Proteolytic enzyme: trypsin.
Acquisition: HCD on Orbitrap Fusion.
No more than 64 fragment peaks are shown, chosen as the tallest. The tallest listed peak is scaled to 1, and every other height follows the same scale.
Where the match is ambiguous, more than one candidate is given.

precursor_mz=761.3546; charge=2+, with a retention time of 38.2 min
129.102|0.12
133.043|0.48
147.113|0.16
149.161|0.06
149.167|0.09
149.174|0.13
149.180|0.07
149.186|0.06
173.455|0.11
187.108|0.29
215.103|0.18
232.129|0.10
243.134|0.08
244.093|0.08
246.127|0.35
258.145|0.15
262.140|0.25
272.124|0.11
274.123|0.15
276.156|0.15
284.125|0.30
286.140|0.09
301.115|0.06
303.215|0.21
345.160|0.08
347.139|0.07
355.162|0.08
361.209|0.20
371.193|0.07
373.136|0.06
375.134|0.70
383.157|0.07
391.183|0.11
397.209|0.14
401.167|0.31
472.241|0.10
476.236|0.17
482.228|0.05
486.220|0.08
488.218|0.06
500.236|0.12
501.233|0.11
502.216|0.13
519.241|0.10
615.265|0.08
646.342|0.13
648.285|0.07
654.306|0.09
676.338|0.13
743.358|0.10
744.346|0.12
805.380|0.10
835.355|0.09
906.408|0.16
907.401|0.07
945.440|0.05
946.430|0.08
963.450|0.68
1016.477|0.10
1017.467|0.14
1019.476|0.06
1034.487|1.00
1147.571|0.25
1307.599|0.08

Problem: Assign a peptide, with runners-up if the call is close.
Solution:
1. DVC[+57.0215]IAGTENSGDRK | 99%

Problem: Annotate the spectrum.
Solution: 129.10 is y1-18 | 133.04 is imm. C(cam) | 147.11 is y1 | 187.11 is a2 | 215.10 is b2 | 244.09 is EN internal | 246.13 is C[+57.0215]I-28 internal | 274.12 is C[+57.0215]I internal | 303.22 is y2 | 345.16 is C[+57.0215]IA internal | 347.14 is a3 | 375.13 is b3 | 482.23 is y9^2 | 488.22 is b4 | 654.31 is y12^2 | 676.34 is y6 | 805.38 is y7 | 945.44 is y9-18 | 946.43 is y9-17 | 963.45 is y9 | 1016.48 is y10-18 | 1017.47 is y10-17 | 1034.49 is y10 | 1147.57 is y11 | 1307.60 is y12

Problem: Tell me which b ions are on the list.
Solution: b2, b3 and b4.